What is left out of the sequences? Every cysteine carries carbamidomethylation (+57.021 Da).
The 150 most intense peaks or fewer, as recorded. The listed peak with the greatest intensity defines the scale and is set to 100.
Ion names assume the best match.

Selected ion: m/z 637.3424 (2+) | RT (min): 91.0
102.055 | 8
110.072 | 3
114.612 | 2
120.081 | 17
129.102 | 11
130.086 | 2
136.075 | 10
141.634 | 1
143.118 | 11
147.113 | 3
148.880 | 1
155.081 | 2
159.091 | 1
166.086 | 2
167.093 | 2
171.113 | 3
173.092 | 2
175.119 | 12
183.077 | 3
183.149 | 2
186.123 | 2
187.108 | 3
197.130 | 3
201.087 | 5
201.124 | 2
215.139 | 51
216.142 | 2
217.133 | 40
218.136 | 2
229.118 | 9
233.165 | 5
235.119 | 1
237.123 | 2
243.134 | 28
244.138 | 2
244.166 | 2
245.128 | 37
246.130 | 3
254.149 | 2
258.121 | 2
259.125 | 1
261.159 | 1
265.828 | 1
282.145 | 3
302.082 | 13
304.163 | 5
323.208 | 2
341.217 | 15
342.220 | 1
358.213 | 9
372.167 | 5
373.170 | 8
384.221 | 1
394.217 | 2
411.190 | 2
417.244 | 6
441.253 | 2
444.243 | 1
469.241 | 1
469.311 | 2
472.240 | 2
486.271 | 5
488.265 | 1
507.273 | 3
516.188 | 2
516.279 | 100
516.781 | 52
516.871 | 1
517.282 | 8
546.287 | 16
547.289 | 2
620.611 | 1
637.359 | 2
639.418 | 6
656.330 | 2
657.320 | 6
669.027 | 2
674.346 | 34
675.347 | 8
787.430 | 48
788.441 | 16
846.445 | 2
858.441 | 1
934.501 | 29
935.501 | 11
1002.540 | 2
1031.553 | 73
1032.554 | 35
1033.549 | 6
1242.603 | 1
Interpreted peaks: 175.119 y1, 304.163 y2, 417.244 y3, 546.287 y4, 674.346 y5, 787.430 y6, 394.217 y6^2, 934.501 y7, 1031.553 y8, 516.279 y8^2, 243.134 b2, 656.330 y5-18, 657.320 y5-17, 507.273 y8-18^2, 469.241 b4-18, 215.139 a2, 217.133 int. PF-28, 233.165 int. FL-28, 245.128 int. PF, 261.159 int. FL, 358.213 int. PFL, 486.271 int. PFLQ, 102.055 imm(E), 120.081 imm(F), 216.142 a2+i, 218.136 int. PF-28+i, 244.138 b2+i, 246.130 int. PF+i, 516.781 y8^2+i, 517.282 y8^2+2i, 547.289 y4+i, 675.347 y5+i, 935.501 y7+i, 1032.554 y8+i, 1033.549 y8+2i
Rank 1: IEPFLQELER
Estimated probability: 0.99
Alternatives: n/a
Chemical formula: C58H92N14O18 | Theoretical neutral mass: 1272.6714 Da | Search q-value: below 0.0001 | Residues whose order the peaks leave open: I1-E2

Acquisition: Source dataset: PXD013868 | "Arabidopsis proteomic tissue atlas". The sample was sourced from Arabidopsis thaliana. Atlas of the proteome and phosphoproteome of 30 tissues of Arabidopsis thaliana Col-0, with protein complex profiling by size-exclusion chromatography in leaf, flower and root, and a seed protein chase experiment with cycloheximide or MG132 over 8 to 24 h. Each sample was deeply fractionated offline, so runs are fractions of samples. Conditions of this sample: strain: Columbia-0; genotype: wild type. Enzyme: trypsin. MS2 spectra: HCD, acquired on Q Exactive HF.